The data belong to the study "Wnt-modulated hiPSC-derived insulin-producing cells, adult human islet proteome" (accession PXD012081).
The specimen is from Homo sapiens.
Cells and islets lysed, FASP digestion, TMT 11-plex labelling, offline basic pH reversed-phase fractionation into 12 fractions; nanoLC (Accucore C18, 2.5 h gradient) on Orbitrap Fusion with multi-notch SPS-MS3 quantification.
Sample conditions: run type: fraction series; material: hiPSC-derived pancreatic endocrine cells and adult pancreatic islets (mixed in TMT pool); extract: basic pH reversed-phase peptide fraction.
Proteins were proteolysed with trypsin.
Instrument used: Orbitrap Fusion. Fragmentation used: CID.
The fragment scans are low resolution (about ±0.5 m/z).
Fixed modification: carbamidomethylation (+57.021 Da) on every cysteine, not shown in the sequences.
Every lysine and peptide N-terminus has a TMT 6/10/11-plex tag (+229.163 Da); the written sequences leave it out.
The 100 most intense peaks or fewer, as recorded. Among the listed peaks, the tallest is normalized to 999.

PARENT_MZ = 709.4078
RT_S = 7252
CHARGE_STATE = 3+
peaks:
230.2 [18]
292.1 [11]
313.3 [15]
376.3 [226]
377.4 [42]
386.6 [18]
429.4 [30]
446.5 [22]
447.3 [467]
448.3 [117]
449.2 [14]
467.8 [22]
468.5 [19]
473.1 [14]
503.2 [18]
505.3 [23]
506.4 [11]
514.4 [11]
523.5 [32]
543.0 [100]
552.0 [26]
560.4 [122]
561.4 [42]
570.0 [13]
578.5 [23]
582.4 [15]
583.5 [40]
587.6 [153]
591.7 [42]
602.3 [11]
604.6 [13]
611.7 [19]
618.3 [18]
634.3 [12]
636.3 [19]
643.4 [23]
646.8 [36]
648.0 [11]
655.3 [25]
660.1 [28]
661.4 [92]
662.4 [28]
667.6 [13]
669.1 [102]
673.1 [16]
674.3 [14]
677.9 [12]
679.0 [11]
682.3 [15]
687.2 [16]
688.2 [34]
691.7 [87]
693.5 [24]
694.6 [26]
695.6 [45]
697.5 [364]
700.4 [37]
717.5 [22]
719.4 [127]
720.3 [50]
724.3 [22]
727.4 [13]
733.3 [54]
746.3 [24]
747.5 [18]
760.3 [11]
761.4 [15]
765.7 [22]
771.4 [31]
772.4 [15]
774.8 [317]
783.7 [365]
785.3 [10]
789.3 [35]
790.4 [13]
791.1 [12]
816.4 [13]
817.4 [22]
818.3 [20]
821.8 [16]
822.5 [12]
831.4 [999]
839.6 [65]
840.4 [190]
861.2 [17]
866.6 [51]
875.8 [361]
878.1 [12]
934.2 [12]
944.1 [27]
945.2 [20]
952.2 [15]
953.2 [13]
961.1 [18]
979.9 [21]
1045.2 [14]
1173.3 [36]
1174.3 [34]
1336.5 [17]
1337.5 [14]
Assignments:
m/z 376.3: y1
m/z 447.3: y2
m/z 560.4: y3
m/z 789.3: y5
m/z 697.5: y10 2+
m/z 523.5: b7 2+
m/z 587.6: b8 2+
m/z 669.1: b9 2+
m/z 783.7: b11 2+
m/z 840.4: b12 2+
m/z 875.8: b13 2+
m/z 429.4: y2-H2O
m/z 771.4: y5-H2O
m/z 774.8: b11-H2O 2+
m/z 831.4: b12-H2O 2+
m/z 377.4: y1 13C
m/z 448.3: y2 13C
m/z 561.4: y3 13C
m/z 772.4: y5-H2O 13C
m/z 790.4: y5 13C
Top hit: YLRAAIQEYDNIAK (prob. 95%)
Molecular formula: C91[13C]8H158N22[15N]2O27 | Matched intensity: 66% | Cleavages seen: 7 of 13 | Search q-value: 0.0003 | Species: Homo sapiens | Measured neutral mass: 2125.202 Da | Residues whose order the peaks leave open: Y1-A4, A5-Q7, D10-N11